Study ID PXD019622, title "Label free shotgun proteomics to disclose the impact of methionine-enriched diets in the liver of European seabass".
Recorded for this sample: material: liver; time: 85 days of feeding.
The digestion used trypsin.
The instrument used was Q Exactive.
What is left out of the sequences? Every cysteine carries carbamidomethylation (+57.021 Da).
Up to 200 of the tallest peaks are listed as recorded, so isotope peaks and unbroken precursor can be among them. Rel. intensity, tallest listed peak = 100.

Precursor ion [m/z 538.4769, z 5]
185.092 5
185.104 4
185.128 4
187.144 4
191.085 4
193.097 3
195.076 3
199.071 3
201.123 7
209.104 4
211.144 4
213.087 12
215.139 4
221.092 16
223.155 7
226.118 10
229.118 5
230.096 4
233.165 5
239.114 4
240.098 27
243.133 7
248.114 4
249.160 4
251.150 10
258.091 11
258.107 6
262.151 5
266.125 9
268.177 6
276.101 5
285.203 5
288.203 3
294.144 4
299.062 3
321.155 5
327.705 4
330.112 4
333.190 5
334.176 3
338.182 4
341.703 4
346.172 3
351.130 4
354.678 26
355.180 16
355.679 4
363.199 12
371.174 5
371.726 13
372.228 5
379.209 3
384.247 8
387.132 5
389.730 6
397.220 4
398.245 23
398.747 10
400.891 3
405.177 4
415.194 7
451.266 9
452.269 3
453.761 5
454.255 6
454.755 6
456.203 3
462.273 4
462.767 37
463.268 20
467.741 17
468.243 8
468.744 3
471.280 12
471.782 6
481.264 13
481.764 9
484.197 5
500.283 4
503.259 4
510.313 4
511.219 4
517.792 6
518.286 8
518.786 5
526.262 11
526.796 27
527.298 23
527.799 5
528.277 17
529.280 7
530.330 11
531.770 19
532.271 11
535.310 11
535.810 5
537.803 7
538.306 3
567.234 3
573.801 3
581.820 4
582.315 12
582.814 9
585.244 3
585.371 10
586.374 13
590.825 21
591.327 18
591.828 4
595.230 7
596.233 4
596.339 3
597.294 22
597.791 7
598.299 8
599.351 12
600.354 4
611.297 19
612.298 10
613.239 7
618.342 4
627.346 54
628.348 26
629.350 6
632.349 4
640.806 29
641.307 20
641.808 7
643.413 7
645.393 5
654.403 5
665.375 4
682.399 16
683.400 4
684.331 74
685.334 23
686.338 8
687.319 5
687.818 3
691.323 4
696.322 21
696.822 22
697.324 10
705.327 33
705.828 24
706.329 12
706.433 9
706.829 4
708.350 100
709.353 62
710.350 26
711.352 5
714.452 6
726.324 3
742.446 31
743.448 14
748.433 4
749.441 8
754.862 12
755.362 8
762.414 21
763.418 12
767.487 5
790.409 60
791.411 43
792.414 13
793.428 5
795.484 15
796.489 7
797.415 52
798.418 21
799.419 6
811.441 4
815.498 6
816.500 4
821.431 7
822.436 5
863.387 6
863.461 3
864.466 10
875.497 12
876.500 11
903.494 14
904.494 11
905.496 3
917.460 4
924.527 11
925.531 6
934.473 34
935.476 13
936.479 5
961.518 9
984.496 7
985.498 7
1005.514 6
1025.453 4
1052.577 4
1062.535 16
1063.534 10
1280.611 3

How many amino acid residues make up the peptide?
It has 24 residues.

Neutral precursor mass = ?
Neutral mass: 2687.348 Da; formula: (m/z − 1.00728) × 5.

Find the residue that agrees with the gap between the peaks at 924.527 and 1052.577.
The interval measures 128.050 and matches glutamine (Q), residue mass 128.059.

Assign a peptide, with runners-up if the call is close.
KRPQTALEQQVESMGAHLSAYTSR 99%

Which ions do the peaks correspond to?
262.151 y_2, 363.199 y_3, 526.262 y_4, 597.294 y_5, 684.331 y_6, 797.415 y_7, 934.473 y_8, 467.741 y_8++, 1005.514 y_9, 503.259 y_9++, 1062.535 y_10, 531.770 y_10++, 1280.611 y_12, 640.806 y_12++, 705.327 y_13++, 754.862 y_14++, 285.203 b_2, 510.313 b_4, 682.399 b_6, 341.703 b_6++, 795.484 b_7, 398.245 b_7++, 924.527 b_8, 462.767 b_8++, 1052.577 b_9, 526.796 b_9++, 590.825 b_10++, 346.172 y_3-NH3, 696.322 y_13-H2O++, 268.177 b_2-NH3, 665.375 b_6-NH3, 333.190 b_6-NH3++, 389.730 b_7-NH3++, 453.761 b_8-H2O++, 454.255 b_8-NH3++, 517.792 b_9-H2O++, 518.286 b_9-NH3++, 581.820 b_10-H2O++, 582.315 b_10-NH3++, 654.403 a_6, 767.487 a_7, 185.128 int. AL, 201.123 int. LS, 209.104 int. AH, 215.139 int. LE-CO, 223.155 int. HL-CO, 226.118 int. PQ, 229.118 int. VE, 240.098 int. EQ-H2O, 243.133 int. LE, 251.150 int. HL, 258.091 int. SMG-H2O, 258.107 int. EQ, 266.125 int. GAH, 276.101 int. SMG, 379.209 int. GAHL, 398.747 b_7++ isotope, 454.755 b_8-NH3++ isotope, 463.268 b_8++ isotope, 468.243 y_8++ isotope, 468.744 y_8++ 2nd isotope, 518.786 b_9-NH3++ isotope, 527.298 b_9++ isotope, 527.799 b_9++ 2nd isotope, 532.271 y_10++ isotope, 582.814 b_10-NH3++ isotope, 591.327 b_10++ isotope, 591.828 b_10++ 2nd isotope, 598.299 y_5 isotope, 641.307 y_12++ isotope, 641.808 y_12++ 2nd isotope, 683.400 b_6 isotope, 685.334 y_6 isotope, 686.338 y_6 2nd isotope, 696.822 y_13-H2O++ isotope, 697.324 y_13-H2O++ 2nd isotope, 705.828 y_13++ isotope, 706.329 y_13++ 2nd isotope, 706.829 y_13++ 3rd isotope, 755.362 y_14++ isotope, 796.489 b_7 isotope, 798.418 y_7 isotope, 799.419 y_7 2nd isotope, 925.531 b_8 isotope, 935.476 y_8 isotope, 936.479 y_8 2nd isotope, 1063.534 y_10 isotope
Another precursor seems to contribute: REEIVYLPCIYR [z=3] - 338.182 y_2, 415.194 b_3, 451.266 y_3, 528.277 b_4, 611.297 y_4, 627.346 b_5, 708.350 y_5, 790.409 b_6, 821.431 y_6, 903.494 b_7, 984.496 y_7